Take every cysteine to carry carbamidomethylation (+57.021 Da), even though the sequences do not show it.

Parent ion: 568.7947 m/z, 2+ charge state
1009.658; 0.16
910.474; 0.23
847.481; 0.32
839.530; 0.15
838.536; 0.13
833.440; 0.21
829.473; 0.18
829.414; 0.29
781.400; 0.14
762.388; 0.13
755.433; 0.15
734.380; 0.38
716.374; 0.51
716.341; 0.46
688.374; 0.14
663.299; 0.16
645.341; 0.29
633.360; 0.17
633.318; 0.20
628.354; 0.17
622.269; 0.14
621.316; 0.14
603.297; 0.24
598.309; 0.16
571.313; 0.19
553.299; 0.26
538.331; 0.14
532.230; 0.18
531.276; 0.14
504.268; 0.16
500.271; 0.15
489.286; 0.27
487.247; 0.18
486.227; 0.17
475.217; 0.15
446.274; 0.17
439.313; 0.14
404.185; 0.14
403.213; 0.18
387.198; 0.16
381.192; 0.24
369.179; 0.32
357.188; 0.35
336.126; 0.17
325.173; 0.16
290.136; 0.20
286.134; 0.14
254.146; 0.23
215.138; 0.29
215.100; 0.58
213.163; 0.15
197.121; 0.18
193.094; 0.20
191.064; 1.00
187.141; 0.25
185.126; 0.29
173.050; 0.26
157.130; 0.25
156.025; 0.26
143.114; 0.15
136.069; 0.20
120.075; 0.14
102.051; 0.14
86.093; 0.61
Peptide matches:
1. ALYDGLTLVDG, confident, 99%
Modified residues: none
Molecular formula: C51H81N11O18
Matched intensity: 26%
Precursor neutral mass: 1135.575 Da
Labelled peaks:
86.093  Imm-L/I
157.130  a(2)
185.126  b(2)
191.064  y(2)
290.136  y(3)
403.213  y(4)
504.268  y(5)
633.318  b(6)
716.374  b(7)-H2O
734.380  b(7)

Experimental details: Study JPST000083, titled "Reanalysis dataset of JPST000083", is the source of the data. The biological material was derived from Homo sapiens. The sample was digested using trypsin. MS/MS acquired on TripleTOF 5600.